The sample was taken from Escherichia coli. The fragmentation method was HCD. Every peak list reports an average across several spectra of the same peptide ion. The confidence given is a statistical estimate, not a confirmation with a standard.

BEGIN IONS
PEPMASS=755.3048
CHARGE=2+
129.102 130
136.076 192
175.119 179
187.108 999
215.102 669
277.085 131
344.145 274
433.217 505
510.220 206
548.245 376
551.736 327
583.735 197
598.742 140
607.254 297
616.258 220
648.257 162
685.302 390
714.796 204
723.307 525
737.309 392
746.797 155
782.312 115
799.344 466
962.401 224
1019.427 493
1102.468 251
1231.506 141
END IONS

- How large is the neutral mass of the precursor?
  The calculation (m/z − 1.00728) × 2 returns 1508.595 Da.

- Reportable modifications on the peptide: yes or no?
  Yes, it carries oxidation on M4.

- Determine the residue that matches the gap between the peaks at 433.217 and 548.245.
  The match is aspartate (D): gap 115.028, residue mass 115.027.

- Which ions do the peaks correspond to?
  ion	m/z
y1	175.119
y4	433.217
y5	548.245
y6	685.302
y7	799.344
y9	1019.427
y9++	510.220
y10++	583.735
y11++	648.257
b2	215.102
b3	344.145
y7-NH3	782.312
y10-CH4SO	1102.468
y10-CH4SO++	551.736
y11-CH4SO	1231.506
y11-CH4SO++	616.258
a2	187.108
precursor-CH4SO++	723.307
precursor-NH3++	746.797
int. EM(+15.99)	277.085
Imm-Y	136.076

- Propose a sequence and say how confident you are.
  DVEM(+15.99)GYNHDSNGR - near certain

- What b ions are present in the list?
  b2 and b3.

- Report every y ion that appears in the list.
  y1, y4, y5, y6, y7, y9, y10 and y11.

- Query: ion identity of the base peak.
  m/z 187.108 is identified as a2, representing the first 2 residues (DV), charge 1+, minus CO.